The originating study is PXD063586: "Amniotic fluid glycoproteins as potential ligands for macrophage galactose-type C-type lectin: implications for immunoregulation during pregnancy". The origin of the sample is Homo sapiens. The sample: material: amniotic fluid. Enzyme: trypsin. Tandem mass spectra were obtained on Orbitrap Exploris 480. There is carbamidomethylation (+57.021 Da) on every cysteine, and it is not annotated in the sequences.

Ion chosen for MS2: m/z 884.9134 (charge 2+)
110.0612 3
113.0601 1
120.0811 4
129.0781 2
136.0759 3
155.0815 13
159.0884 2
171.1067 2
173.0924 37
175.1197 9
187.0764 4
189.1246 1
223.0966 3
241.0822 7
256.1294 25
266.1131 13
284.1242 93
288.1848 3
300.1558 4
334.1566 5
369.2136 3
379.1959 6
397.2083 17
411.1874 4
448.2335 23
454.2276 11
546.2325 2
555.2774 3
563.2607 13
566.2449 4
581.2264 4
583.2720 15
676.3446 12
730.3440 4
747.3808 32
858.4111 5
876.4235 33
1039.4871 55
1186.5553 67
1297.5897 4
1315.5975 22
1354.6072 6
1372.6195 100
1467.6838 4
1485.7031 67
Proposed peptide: (+26)-EQLGEFYEALDCLR
Match probability: 85%
Calculated monoisotopic mass: 1767.8138 Da | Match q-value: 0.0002 | Taxon: Homo sapiens | Observed mass: 1767.812 Da | Residues whose order the peaks leave open: E1-Q2, C12-L13
Annotated peaks: [(120.0811, "F immonium"), (136.0759, "Y immonium"), (175.1197, "y1"), (256.1294, "a2"), (266.1131, "b2-18"), (284.1242, "b2"), (300.1558, "int. LGE"), (369.2136, "a3"), (379.1959, "b3-18"), (397.2083, "b3"), (448.2335, "y3"), (454.2276, "b4"), (546.2325, "y4-17"), (555.2774, "a5"), (563.2607, "y4"), (566.2449, "b5-17"), (583.2720, "b5"), (676.3446, "y5"), (730.3440, "b6"), (747.3808, "y6"), (858.4111, "y7-18"), (876.4235, "y7"), (1039.4871, "y8"), (1186.5553, "y9"), (1297.5897, "y10-18"), (1315.5975, "y10"), (1354.6072, "y11-18"), (1372.6195, "y11"), (1467.6838, "y12-18"), (1485.7031, "y12")]